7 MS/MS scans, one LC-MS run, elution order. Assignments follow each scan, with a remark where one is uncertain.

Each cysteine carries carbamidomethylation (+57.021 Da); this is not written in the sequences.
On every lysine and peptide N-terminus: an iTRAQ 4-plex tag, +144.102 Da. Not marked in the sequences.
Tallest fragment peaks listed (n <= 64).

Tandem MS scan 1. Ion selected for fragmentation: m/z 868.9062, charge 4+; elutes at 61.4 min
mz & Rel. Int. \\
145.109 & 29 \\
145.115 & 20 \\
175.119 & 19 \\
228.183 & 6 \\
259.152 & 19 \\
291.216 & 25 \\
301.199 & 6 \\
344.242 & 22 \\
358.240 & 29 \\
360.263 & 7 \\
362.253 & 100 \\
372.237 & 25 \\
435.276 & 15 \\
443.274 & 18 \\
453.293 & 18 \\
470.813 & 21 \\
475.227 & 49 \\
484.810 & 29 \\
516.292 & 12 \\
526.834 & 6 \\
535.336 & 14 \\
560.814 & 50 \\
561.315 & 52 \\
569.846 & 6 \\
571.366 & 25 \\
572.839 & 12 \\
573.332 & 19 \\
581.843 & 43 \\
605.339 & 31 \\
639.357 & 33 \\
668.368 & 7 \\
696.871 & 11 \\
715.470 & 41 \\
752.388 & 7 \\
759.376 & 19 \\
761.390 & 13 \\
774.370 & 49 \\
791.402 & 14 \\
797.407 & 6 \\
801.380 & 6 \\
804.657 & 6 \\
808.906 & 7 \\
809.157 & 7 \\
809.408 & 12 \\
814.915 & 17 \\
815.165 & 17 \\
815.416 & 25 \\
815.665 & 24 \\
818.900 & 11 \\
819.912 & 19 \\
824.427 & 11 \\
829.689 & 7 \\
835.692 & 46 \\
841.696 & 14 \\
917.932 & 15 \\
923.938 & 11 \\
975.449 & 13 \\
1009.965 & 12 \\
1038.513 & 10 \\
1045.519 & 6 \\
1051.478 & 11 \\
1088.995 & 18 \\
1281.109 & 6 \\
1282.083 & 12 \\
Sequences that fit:
* NLAKPGVTS(ph)TSDS(ph)EDEDDQEGEKKR with an M+1 precursor: tentative, 55%
* NLAKPGVTSTS(ph)DS(ph)EDEDDQEGEKKR with an M+1 precursor: doubtful, 30%
* NLAKPGVTST(ph)SDS(ph)EDEDDQEGEKKR with an M+1 precursor: doubtful, 5%
* NLAKPGVT(ph)STSDS(ph)EDEDDQEGEKKR with an M+1 precursor: doubtful, 5%
Annotated peaks for the leading candidate:
ion	m/z
y7++	581.84
b4+	715.47
y8++	639.36
whole tag	145.11
b4++	358.24
b7++	484.81
b2+	372.24
a2+	344.24
y1+	175.12
b1+	259.15
y7-NH3++	573.33
y5++	453.29
b3+	443.27
b6++	435.28
y13-H3PO4++	917.93
b8++	535.34
y14-H3PO4++	975.45
y10++	761.39
y7-H2O++	572.84
y11++	818.90
y9++	696.87
y10-H2O++	752.39
y3++	360.26
b9-H3PO4++	569.85

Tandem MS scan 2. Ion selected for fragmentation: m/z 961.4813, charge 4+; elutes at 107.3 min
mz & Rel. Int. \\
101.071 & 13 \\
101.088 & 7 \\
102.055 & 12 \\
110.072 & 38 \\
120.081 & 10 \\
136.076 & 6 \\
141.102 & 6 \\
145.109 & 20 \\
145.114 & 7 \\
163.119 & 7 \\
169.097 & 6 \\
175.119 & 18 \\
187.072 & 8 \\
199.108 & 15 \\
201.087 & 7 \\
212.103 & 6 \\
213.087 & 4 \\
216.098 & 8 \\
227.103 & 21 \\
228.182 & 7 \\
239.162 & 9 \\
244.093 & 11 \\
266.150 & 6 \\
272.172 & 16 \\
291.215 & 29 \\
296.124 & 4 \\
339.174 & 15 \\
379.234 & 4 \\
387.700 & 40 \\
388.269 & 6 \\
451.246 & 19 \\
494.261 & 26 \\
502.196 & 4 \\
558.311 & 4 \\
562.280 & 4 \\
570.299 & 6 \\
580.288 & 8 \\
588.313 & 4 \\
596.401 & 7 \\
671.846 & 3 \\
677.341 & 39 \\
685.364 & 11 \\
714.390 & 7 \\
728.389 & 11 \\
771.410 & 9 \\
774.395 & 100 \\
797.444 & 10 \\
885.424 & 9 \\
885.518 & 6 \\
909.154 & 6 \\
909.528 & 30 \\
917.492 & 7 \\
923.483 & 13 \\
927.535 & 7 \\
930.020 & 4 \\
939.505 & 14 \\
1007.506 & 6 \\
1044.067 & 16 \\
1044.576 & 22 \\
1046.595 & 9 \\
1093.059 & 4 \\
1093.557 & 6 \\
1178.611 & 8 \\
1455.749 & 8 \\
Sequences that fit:
* RLSLT(ph)PDPEKGEPPALDPESQGGEAQPPECK with an M+1 precursor: leaning, 70%
* RLS(ph)LTPDPEKGEPPALDPESQGGEAQPPECK with an M+1 precursor: doubtful, 20%
Annotated peaks for the leading candidate:
ion	m/z
y5+	774.40
y5++	387.70
y4+	677.34
b7-H3PO4+	909.53
y1+	291.22
internal PPALD	494.26
b17-H3PO4++ isotope	1044.58
internal PE	227.10
whole tag	145.11
y2+	451.25
b17-H3PO4++	1044.07
internal PE-CO	199.11
y4++	339.17
imm. Q	101.07
imm. E	102.06
internal PEKGE	685.36
internal GGE	244.09
b12-H3PO4++	797.44
y6-NH3+	885.42
internal SQ	216.10
internal GE	187.07
y3+	580.29
internal EA	201.09
b4-H2O+	596.40
internal PPA	266.15
internal PA	169.10
b17++ isotope	1093.56
internal PA-CO	141.10
b7+	1007.51
y3-H2O+	562.28
internal PD	213.09
internal EKGE	588.31
b17++	1093.06
b15-H3PO4++	930.02
internal PPAL	379.23

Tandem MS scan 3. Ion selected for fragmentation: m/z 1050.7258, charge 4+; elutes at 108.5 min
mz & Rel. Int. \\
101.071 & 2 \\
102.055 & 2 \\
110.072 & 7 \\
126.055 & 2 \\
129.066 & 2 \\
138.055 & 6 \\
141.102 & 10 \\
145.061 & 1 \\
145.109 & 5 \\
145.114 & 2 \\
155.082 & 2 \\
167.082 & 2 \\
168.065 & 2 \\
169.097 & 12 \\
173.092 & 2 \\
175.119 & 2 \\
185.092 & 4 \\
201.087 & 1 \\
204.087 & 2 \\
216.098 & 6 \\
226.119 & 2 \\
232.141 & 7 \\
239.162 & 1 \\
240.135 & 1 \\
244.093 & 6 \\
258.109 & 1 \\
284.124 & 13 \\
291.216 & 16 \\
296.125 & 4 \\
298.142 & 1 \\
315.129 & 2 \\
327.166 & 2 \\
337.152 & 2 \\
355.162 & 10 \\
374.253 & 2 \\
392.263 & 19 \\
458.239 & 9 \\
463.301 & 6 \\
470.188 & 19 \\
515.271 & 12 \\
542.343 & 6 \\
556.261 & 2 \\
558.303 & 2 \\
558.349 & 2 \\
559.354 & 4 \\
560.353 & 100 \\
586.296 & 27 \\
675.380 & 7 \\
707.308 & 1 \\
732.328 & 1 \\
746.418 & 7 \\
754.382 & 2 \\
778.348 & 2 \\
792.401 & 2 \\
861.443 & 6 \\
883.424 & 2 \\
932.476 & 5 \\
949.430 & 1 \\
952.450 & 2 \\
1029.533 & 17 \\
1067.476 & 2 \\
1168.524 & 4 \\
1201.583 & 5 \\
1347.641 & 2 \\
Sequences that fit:
* SPEQPAES(ph)DTPSELELSGHGPAAEASGAAGDPADADPATK with an M+1 precursor: tentative, 40%
* SPEQPAESDT(ph)PSELELSGHGPAAEASGAAGDPADADPATK with an M+1 precursor: doubtful, 30%
* SPEQPAESDTPSELELSGHGPAAEAS(ph)GAAGDPADADPATK with an M+1 precursor: doubtful, 10%
* SPEQPAESDTPSELELS(ph)GHGPAAEASGAAGDPADADPATK with an M+1 precursor: doubtful, 5%
Annotated peaks for the leading candidate:
ion	m/z
y4+	560.35
b4+	586.30
internal PADAD	470.19
y2+	392.26
y9+	1029.53
y1+	291.22
internal DPA	284.12
y9++	515.27
internal PA	169.10
internal PA-CO	141.10
internal PEQ	355.16
b3+	458.24
y6+	746.42
imm. H	110.07
y5+	675.38
b1+	232.14
y7+	861.44
y3+	463.30
y4-H2O+	542.34
internal AGD	244.09
internal ASG	216.10
whole tag	145.11
y11+	1201.58
y8+	932.48
internal PS	185.09
b10-H3PO4+	1168.52
b9-H3PO4+	1067.48
b6+	754.38
b7+	883.42
internal GP	155.08
internal GA	129.07
internal PS-H2O	167.08
imm. Q	101.07
y2-H2O+	374.25
a4+	558.30
imm. E	102.06
internal QP	226.12
internal PSELE	556.26
internal AAGD	315.13
internal AT	173.09
b8-H3PO4+	952.45
internal PEQ-H2O	337.15
internal AE	201.09
internal PAA	240.14
internal SG	145.06
internal EQ	258.11
internal PAE	298.14

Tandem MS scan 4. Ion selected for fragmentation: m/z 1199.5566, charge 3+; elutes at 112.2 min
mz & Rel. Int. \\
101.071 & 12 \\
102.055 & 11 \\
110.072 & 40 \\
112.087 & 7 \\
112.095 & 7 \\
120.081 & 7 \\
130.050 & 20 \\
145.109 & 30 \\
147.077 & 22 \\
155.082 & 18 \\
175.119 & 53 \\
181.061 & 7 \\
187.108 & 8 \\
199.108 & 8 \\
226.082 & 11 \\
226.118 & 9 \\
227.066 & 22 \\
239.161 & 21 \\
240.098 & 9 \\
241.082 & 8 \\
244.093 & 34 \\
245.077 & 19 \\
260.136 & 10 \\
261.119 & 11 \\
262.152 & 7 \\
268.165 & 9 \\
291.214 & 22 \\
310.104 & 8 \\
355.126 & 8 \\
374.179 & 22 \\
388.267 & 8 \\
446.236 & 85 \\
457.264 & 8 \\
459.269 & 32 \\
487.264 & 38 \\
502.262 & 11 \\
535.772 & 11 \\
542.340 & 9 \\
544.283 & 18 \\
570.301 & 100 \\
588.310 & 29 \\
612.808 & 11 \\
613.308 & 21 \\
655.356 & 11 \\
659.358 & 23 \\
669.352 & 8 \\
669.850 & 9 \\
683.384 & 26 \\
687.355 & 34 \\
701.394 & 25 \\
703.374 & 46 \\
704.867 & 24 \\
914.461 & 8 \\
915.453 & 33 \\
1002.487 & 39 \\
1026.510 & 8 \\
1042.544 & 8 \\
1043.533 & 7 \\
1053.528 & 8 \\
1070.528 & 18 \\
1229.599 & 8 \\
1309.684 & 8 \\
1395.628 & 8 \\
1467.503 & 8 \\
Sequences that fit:
* REQEPGAGTPGIAAAEQQS(ph)VEFDSPDSGLPSSR with an M+2 precursor: leaning, 80%
Annotated peaks:
ion	m/z
y4+	446.24
y1+	175.12
y7+	703.37
y10+	1002.49
b4+	687.36
y9+	915.45
whole tag	145.11
b13++	704.87
a4+	659.36
b11++ isotope	613.31
b9+	1070.53
imm. Q	101.07
b9++	535.77
b11++	612.81
imm. E	102.06
internal PGA	226.12
b12++ isotope	669.85
internal PGI	268.17
a9+	1042.54
b12++	669.35
y2+	262.15
imm. F	120.08
imm. R-NH3	112.09

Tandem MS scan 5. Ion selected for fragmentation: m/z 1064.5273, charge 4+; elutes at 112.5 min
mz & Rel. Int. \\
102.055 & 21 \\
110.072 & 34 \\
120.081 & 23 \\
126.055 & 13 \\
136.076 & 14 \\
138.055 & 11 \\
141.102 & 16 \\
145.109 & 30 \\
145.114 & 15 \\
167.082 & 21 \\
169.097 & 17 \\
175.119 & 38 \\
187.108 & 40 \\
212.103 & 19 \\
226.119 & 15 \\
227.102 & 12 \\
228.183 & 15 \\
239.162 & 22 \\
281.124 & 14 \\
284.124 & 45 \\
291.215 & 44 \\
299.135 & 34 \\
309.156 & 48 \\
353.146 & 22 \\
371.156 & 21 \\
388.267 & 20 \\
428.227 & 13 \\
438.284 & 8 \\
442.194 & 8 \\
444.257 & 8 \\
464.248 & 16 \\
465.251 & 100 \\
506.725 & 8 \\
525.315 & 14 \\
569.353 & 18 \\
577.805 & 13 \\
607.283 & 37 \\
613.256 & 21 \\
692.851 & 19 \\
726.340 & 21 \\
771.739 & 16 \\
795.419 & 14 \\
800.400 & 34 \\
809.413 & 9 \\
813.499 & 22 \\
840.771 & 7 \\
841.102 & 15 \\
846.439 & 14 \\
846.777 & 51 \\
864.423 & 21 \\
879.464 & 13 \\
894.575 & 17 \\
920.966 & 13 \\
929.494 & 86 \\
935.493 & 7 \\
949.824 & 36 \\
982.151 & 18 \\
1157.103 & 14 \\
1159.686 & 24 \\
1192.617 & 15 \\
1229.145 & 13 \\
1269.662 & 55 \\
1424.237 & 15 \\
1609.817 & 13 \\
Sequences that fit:
* GPENKDPQTESQQLEAKAAT(ph)PPNPSNPADSAGNLVAP with an M+2 precursor: tentative, 55%
* GPENKDPQTESQQLEAKAAT(ph)PPN(deam)PSNPADSAGNLVAP with an M+1 precursor: doubtful, 10%
* GPENKDPQTESQQLEAKAAT(ph)PPNPSNPADSAGN(deam)LVAP with an M+1 precursor: doubtful, 5%
* GPENKDPQTESQQLEAKAAT(ph)PPNPSN(deam)PADSAGNLVAP with an M+1 precursor: doubtful, 5%
Annotated peaks for the leading candidate:
ion	m/z
b6++	465.25
b6+	929.49
b20-H3PO4++	1269.66
internal PPN	309.16
internal PAD	284.12
y2+	187.11
internal PPNPSN	607.28
b12++	800.40
internal NPS	299.14
whole tag	145.11
imm. E	102.06
b13++	864.42
internal PADS	371.16
b10++	692.85
b23+++	982.15
y2-H2O+	169.10
b17+++	771.74
b18++	1192.62
internal NPS-H2O	281.12
b18+++	795.42
b17++	1157.10
b14++	920.97
b3+	428.23
b8++	577.81
internal DPQT	442.19

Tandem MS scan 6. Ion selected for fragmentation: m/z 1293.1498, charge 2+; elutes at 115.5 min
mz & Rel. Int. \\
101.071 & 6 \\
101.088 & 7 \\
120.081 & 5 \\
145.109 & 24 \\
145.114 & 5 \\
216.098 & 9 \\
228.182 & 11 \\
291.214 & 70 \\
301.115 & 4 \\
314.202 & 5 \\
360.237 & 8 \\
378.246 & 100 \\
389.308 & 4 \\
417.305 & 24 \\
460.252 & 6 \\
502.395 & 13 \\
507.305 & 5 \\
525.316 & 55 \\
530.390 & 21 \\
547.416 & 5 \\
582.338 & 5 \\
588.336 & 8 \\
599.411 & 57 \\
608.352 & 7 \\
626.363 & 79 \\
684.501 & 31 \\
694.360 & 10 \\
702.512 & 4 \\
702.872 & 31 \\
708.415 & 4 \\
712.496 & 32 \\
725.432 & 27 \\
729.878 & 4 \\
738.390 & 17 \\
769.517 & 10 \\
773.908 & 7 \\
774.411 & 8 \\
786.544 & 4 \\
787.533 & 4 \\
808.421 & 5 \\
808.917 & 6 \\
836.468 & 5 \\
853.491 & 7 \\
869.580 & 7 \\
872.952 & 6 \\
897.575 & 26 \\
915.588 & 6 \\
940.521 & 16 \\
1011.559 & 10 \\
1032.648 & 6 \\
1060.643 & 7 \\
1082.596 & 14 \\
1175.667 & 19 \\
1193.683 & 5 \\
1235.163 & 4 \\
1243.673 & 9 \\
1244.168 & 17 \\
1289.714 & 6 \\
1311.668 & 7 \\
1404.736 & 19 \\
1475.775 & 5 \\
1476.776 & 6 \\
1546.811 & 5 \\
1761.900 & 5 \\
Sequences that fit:
* KLS(ph)IGQYDNDAASQVTFSK with an M+1 precursor: confident, 99%
Annotated peaks:
ion	m/z
y2+	378.25
y4+	626.36
y1+	291.21
b3-H3PO4+	599.41
y3+	525.32
b4-H3PO4+	712.50
b10-H3PO4++	702.87
y5+	725.43
b6-H3PO4+	897.58
b1+	417.31
whole tag	145.11
b2+	530.39
b8-H3PO4+	1175.67
b10-H3PO4+	1404.74
parent-H3PO4++ isotope	1244.17
b11-H3PO4++	738.39
y7+	940.52
y9+	1082.60
a2+	502.40
b5-H3PO4+	769.52
y8+	1011.56
internal SQ	216.10
parent-H3PO4++	1243.67
b12-H3PO4++ isotope	774.41
y2-H2O+	360.24
b12-H3PO4++	773.91
y6+	853.49
y4-H2O+	608.35
b7-H3PO4+	1060.64
y11+	1311.67
imm. Q	101.07
b9-H3PO4+	1289.71
b11-H3PO4+ isotope	1476.78
b11-H3PO4+	1475.78
imm. F	120.08
y6-NH3+	836.47
b12-H3PO4+	1546.81
b14-H3PO4+	1761.90
y3-H2O+	507.31
internal NDA	301.12
a1+	389.31

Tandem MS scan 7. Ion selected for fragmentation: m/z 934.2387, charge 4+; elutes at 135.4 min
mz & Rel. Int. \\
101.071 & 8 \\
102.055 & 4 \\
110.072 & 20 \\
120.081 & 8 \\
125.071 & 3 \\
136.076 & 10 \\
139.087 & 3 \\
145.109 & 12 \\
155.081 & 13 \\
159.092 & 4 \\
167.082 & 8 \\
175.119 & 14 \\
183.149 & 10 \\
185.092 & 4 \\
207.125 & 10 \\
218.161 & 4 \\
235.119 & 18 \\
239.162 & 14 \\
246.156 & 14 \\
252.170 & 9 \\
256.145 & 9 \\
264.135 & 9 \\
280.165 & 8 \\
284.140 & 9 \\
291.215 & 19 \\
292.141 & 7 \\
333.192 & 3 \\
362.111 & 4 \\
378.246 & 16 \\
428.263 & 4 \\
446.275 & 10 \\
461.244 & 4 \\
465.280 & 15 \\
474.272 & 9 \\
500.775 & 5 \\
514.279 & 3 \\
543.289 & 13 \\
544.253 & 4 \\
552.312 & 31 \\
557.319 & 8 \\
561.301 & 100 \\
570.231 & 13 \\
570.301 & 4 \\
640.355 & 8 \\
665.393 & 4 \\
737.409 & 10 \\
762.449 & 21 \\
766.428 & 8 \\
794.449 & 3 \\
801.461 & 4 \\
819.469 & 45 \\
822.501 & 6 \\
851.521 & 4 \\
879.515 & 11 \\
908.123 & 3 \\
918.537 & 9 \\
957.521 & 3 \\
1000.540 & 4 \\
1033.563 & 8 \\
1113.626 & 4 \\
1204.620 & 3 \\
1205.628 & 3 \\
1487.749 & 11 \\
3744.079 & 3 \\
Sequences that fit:
* TLSDPPS(ph)PLPHGPPNKGAIPWGNDVGPLSSSK with an M+2 precursor: leaning, 80%
* TLSDPPS(ph)PLPHGPPN(deam)KGAIPWGNDVGPLSSSK with an M+1 precursor: doubtful, 5%
Annotated peaks for the leading candidate:
ion	m/z
b4+	561.30
y7+	819.47
y4+	552.31
y6+	762.45
imm. H	110.07
y1+	291.22
internal PH	235.12
y2+	378.25
y3+	465.28
b1+	246.16
internal PWGND	570.23
b4-H2O+	543.29
internal GP	155.08
whole tag	145.11
y13+	1487.75
b3+	446.28
internal PH-CO	207.13
internal PW	284.14
y8+	918.54
internal PW-CO	256.15
y9+	1033.56
internal PHG	292.14
imm. W	159.09
a1+	218.16
internal PPS(ph)	362.11
y5+	665.39
y7-H2O+	801.46
b3-H2O+	428.26
y11+ isotope	1205.63
y11+	1204.62

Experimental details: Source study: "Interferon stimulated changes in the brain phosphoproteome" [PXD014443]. The sample analysed here came from Mus musculus. Experimental condition: material: primary astrocytes; extract: singly phosphorylated peptides; fraction: 2. Proteins were subjected to digestion with trypsin. The mass spectrometer was Q Exactive.